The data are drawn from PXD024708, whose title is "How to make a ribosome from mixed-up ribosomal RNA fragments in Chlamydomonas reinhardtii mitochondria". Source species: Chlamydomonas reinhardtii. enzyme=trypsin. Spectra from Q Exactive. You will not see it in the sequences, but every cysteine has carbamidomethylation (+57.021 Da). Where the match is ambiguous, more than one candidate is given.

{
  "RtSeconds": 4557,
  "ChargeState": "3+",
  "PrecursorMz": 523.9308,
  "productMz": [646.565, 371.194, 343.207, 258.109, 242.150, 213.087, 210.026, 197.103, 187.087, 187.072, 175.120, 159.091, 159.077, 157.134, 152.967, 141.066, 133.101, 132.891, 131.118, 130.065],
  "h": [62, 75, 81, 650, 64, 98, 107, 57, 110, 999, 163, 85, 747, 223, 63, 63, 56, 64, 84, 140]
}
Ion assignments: 175.120 (y1 +R), 343.207 (y3 +PA), 187.072 (b2 +DA), 258.109 (b3 +A), 371.194 (b4 +L), 159.077 (a2), 242.150 (int(LQ)), 159.091 (immonium W)
Best candidate: DAALQEWEAGRPAR (confidence 90%)
Modifications: none | Explained intensity: 72% | Cleavages seen: 5 of 13 | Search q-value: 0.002 | Taxon: Chlamydomonas reinhardtii